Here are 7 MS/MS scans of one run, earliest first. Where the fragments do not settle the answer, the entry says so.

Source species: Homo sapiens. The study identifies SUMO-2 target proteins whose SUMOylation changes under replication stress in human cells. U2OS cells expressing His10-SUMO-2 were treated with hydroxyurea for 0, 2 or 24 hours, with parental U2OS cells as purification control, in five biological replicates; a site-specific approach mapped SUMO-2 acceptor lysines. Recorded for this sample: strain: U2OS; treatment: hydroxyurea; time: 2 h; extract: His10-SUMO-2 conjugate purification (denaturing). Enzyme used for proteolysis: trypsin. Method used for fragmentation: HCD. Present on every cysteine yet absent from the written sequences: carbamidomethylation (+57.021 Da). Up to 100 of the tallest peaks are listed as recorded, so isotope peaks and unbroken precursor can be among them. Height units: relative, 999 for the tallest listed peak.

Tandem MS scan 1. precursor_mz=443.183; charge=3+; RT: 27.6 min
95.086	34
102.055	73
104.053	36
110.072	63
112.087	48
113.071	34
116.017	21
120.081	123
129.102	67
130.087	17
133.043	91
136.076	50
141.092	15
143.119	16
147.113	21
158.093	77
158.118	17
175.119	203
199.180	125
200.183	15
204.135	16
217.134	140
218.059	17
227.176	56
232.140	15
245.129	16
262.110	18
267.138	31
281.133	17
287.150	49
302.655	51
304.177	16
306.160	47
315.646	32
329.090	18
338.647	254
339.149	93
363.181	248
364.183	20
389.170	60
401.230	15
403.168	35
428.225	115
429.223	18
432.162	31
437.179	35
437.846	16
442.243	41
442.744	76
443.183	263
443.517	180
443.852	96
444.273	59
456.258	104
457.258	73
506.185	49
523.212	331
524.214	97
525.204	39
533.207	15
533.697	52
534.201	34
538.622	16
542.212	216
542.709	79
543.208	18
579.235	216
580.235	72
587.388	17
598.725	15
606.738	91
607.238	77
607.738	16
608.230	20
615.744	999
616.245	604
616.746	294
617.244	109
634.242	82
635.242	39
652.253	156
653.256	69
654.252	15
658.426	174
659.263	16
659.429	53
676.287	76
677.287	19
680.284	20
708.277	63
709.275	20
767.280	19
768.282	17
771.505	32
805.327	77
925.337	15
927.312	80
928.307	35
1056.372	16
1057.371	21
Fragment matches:
y1 +R: 175.119
y2 +M: 306.160
y3 +G: 363.181
y4 +C: 523.212
y4 2+: 262.110
y5 +E: 652.253
y6 +D: 767.280
y7 +C: 927.312
y8 2+ +R: 542.212
y9 2+ +F: 615.744
b2 +PF: 245.129
b3 +R: 401.230
b4 2+ +C: 281.133
b5 +D: 676.287
b5 2+: 338.647
b6 +E: 805.327
b6 2+: 403.168
y1-NH3: 158.093
y4-NH3: 506.185
y5-H2O: 634.242
y8-H2O 2+: 533.207
y8-NH3 2+: 533.697
y9-H2O 2+: 606.738
b5-NH3: 659.263
a2: 217.134
prec-H2O 3+: 437.179
prec 3+: 443.183
internal CG: 218.059
internal FR: 304.177
internal FRCD: 579.235
Imm-E: 102.055
Imm-M: 104.053
Imm-R-NH3: 112.087
Imm-F: 120.081
Imm-C(cam): 133.043
b5 2+ M+1: 339.149
y3 M+1: 364.183
prec 3+ M+1: 443.517
prec 3+ M+2: 443.852
y4 M+1: 524.214
y8-NH3 2+ M+1: 534.201
y8 2+ M+1: 542.709
y8 2+ M+2: 543.208
internal FRCD M+1: 580.235
y9-H2O 2+ M+1: 607.238
y9-H2O 2+ M+2: 607.738
y9 2+ M+1: 616.245
y9 2+ M+2: 616.746
y9 2+ M+3: 617.244
y5-H2O M+1: 635.242
y5 M+1: 653.256
b5 M+1: 677.287
y6 M+1: 768.282
Proposed sequence: PFRCDECGMR
Certainty: very strong
Elemental formula: C52H82N18O17S3
Theoretical neutral mass: 1326.5267 Da
Protein match: Zinc finger protein 148 (ZNF148, Q9UQR1)

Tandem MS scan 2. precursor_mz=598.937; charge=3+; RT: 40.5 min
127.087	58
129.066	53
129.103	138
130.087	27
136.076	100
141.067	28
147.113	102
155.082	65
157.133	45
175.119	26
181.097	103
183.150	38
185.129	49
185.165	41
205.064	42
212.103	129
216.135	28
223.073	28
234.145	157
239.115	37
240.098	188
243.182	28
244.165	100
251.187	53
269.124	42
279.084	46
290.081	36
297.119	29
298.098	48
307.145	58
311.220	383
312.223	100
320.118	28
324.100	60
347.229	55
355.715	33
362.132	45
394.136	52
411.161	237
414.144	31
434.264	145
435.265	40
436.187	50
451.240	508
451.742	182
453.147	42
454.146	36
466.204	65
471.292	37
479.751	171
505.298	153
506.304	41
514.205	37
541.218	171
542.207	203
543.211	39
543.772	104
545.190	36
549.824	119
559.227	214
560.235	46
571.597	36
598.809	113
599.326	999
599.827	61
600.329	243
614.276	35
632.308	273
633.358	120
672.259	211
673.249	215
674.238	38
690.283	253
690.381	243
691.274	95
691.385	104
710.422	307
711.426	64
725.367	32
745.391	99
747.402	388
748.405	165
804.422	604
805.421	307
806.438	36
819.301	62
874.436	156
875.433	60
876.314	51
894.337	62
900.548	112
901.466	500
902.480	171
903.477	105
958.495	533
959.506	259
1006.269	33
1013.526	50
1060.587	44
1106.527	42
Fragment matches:
y1 +K: 147.113
y2 +S: 234.145
y3 +L: 347.229
y4 +S: 434.264
y5 +A: 505.298
y7 +GA: 633.358
y8 +G: 690.381
y9 +G: 747.402
y10 +G: 804.422
y11 +P: 901.466
y11 2+: 451.240
y12 +G: 958.495
y12 2+: 479.751
b6: 559.227
b9 +MM(ox)G: 894.337
y1-H2O: 129.103
y1-NH3: 130.087
y2-H2O: 216.135
b2-H2O: 239.115
b2-NH3: 240.098
b3-NH3: 297.119
b5-NH3: 411.161
b6-H2O: 541.218
b6-NH3: 542.207
b7-H2O: 672.259
b7-NH3: 673.249
b8-H2O: 819.301
b9-H2O: 876.314
internal GP-CO: 127.087
internal GA: 129.066
internal GP: 155.082
internal M(ox)G: 205.064
internal GPG: 212.103
internal GPGG: 269.124
internal MM(ox): 279.084
y4 M+1: 435.265
y11 2+ M+1: 451.742
y5 M+1: 506.304
b6-NH3 M+1: 543.211
b6 M+1: 560.235
y8 M+1: 691.385
y9 M+1: 748.405
y10 M+1: 805.421
y12 M+1: 959.506
Proposed sequence: QQGGGMMM(ox)GPGGGGAASLSK
Certainty: very strong
Elemental formula: C70H119N23O26S3
Theoretical neutral mass: 1793.7859 Da
Protein match: AT-rich interactive domain-containing protein 1B (ARID1B, Q8NFD5)

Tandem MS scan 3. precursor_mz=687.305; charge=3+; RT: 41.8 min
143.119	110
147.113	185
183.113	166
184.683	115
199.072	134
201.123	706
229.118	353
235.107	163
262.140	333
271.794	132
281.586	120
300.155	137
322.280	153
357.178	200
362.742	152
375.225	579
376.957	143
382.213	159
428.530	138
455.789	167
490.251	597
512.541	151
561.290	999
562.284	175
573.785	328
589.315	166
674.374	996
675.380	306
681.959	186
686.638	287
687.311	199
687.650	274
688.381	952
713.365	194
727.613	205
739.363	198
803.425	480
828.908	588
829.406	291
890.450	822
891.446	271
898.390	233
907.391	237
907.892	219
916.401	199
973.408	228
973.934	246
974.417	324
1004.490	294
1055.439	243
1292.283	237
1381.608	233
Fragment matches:
y1 +K: 147.113
y2 +D: 262.140
y3 +L: 375.225
y4 +D: 490.251
y5 +A: 561.290
y6 +L: 674.374
y8 +SE: 890.450
y9 +N: 1004.490
y17 2+: 973.408
b2 +LD: 229.118
b3 +Q: 357.178
y16-NH3 2+: 907.391
a2: 201.123
internal LAD: 300.155
y6 M+1: 675.380
y8 M+1: 891.446
y16-NH3 2+ M+1: 907.892
Proposed sequence: LDQANHSCENSELADLDK selected as M+1
Certainty: moderate
Other possibilities: LDQAN(deam)HSCENSELADLDK (very weak)
The extra dalton could be deamidation or an isotope peak.
Protein match: Enhancer of polycomb homolog 2 (EPC2, Q52LR7)

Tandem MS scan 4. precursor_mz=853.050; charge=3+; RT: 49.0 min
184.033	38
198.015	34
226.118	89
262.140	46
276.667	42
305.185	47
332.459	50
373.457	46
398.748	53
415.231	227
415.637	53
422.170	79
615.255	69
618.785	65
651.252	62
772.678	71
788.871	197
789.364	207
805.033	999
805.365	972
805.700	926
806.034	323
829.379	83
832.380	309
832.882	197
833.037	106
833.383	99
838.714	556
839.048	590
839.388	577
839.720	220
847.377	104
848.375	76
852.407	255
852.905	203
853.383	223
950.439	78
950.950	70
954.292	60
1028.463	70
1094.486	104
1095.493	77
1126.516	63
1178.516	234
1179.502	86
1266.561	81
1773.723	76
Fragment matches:
y2 +DK: 262.140
y3 +C: 422.170
y5 +ND: 651.252
y10: 1178.516
y14 2+: 788.871
y15 2+ +S: 832.380
y17 2+ +HV: 950.439
y19 2+ +CQ: 1094.486
y20 3+ +Q: 772.678
y21 3+ +P: 805.033
prec-NH3 3+: 847.377
y21 3+ M+1: 805.365
y21 3+ M+2: 805.700
y21 3+ M+3: 806.034
y15 2+ M+1: 832.882
y15 2+ M+2: 833.383
Proposed sequence: (carb)-TPQCQHVSPGMLGSINRNDCDK
Certainty: strong
Elemental formula: C101H165N35O37S3
Theoretical neutral mass: 2556.1268 Da
Protein match: Mis18-binding protein 1 (MIS18BP1, Q6P0N0)

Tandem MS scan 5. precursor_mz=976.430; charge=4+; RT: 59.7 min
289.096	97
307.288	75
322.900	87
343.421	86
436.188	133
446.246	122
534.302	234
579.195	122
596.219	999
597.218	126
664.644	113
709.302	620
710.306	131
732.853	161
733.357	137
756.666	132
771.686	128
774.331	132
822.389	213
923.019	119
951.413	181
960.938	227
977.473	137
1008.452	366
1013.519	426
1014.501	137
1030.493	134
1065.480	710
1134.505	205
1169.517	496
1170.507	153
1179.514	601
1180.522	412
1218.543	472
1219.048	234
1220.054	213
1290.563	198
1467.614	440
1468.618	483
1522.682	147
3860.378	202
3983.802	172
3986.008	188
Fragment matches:
y3 +CEK: 436.188
y4 +C: 596.219
y5 +L: 709.302
y6 +L: 822.389
y7 +E: 951.413
y8 +G: 1008.452
y9 +G: 1065.480
y10 +N: 1179.514
y12 +CQ: 1467.614
b5: 534.302
b13 2+: 732.853
b21 2+: 1218.543
y4-NH3: 579.195
y11-NH3: 1290.563
internal CQ: 289.096
y4 M+1: 597.218
y5 M+1: 710.306
b13 2+ M+1: 733.357
y10 M+1: 1180.522
b21 2+ M+1: 1219.048
y12 M+1: 1468.618
Proposed sequence: SPLHVGETRKEDDPNEDWCAVCQNGGELLCCEK
Certainty: strong
Elemental formula: C159H248N48O59S4
Theoretical neutral mass: 3901.6764 Da
Protein match: Transcription intermediary factor 1-alpha (TRIM24, O15164)

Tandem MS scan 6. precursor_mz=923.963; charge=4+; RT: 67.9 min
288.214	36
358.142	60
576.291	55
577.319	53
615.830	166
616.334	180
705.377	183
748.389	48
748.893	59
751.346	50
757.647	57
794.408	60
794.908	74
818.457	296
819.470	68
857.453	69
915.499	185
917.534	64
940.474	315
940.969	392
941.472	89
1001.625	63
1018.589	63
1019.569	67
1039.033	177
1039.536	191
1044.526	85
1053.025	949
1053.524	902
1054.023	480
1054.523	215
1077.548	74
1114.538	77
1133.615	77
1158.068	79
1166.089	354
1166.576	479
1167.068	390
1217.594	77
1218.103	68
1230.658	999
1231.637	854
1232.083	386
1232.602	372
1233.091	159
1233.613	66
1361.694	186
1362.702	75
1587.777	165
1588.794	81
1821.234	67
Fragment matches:
y5: 577.319
y6 +Q: 705.377
y7 +L: 818.457
y8 +V: 917.534
y9 +T: 1018.589
y10 +D: 1133.615
y11 +P: 1230.658
y11 2+: 615.830
y12 +M: 1361.694
y14 +PE: 1587.777
y14 2+: 794.408
b10: 1114.538
b13 2+ +PQR: 748.389
b17 2+: 940.474
b19 2+ +PQ: 1053.025
b21 2+ +PE: 1166.089
y22-NH3 2+: 1232.602
b19-NH3 2+: 1044.526
internal PEM: 358.142
y11 2+ M+1: 616.334
b13 2+ M+1: 748.893
y14 2+ M+1: 794.908
b17 2+ M+1: 940.969
b17 2+ M+2: 941.472
b19 2+ M+1: 1053.524
b19 2+ M+2: 1054.023
b19 2+ M+3: 1054.523
y12 M+1: 1362.702
y14 M+1: 1588.794
Proposed sequence: DFEPERVVAAPQRPGTEPQPEMPDTVLQSETLK selected as M+1
Certainty: strong
Elemental formula: C160H255N43O55S
Theoretical neutral mass: 3690.8199 Da
Protein match: Mitochondrial proton/calcium exchanger protein (LETM1, O95202)

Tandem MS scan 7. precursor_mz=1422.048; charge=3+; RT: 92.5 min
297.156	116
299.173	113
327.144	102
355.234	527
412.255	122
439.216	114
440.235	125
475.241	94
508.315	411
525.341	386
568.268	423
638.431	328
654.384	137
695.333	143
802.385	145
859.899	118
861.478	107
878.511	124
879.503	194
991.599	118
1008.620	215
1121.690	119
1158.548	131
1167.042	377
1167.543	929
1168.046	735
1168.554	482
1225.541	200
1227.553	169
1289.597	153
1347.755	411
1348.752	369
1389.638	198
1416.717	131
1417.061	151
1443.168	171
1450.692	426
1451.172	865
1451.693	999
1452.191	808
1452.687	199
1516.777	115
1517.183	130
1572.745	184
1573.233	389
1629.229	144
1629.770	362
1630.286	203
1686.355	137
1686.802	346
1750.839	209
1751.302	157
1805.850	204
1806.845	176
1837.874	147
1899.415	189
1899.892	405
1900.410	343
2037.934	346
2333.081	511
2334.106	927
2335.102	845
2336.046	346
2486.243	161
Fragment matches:
y3 +YEK: 439.216
y4 +E: 568.268
y9: 1225.541
y19: 2333.081
y19 2+: 1167.042
y24 2+: 1450.692
b3 +QIL: 355.234
b5 +LG: 525.341
b6 +I: 638.431
b9 +QEL: 1008.620
b10 +L: 1121.690
y19-NH3 2+: 1158.548
b5-NH3: 508.315
b8-NH3: 878.511
b9-NH3: 991.599
b12-NH3: 1347.755
internal PAQ: 297.156
internal GIQ: 299.173
internal LGIQ: 412.255
y19 2+ M+1: 1167.543
y19 2+ M+2: 1168.046
y19 2+ M+3: 1168.554
b12-NH3 M+1: 1348.752
Proposed sequence: QILLGIQELLNEPNIQDPAQAEAYTIYCQNRVEYEK
Certainty: strong
Elemental formula: C188H295N49O62S
Theoretical neutral mass: 4263.1158 Da
Protein match: SUMO-conjugating enzyme UBC9 (UBE2I, P63279)